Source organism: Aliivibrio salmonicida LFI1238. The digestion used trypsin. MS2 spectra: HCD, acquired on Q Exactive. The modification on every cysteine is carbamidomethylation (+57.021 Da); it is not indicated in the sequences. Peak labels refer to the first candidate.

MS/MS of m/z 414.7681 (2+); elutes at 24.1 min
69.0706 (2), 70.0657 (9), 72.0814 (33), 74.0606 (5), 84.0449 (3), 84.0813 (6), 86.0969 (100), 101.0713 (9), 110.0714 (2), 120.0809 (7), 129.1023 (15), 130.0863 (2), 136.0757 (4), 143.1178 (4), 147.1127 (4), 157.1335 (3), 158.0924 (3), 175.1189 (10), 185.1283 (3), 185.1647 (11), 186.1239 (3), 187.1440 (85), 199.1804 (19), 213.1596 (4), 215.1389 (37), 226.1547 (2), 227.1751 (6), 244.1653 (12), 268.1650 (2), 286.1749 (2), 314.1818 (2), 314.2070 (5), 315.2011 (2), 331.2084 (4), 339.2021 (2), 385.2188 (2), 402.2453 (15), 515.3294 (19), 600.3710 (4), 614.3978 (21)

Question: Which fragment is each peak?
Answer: y1 (175.1189), y3 (331.2084), y4 (402.2453), y5 (515.3294), y6 (614.3978), b2 (215.1389), b3 (314.2070), y1-NH3 (158.0924), y3-NH3 (314.1818), y4-NH3 (385.2188), a1 (74.0606), a2 (187.1440), internal IA-CO (157.1335), internal IA (185.1283), internal LV-CO (185.1647), internal LV (213.1596), immonium V (72.0814), immonium L/I (86.0969)

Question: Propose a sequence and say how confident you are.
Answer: TLVIAGVR [0.99]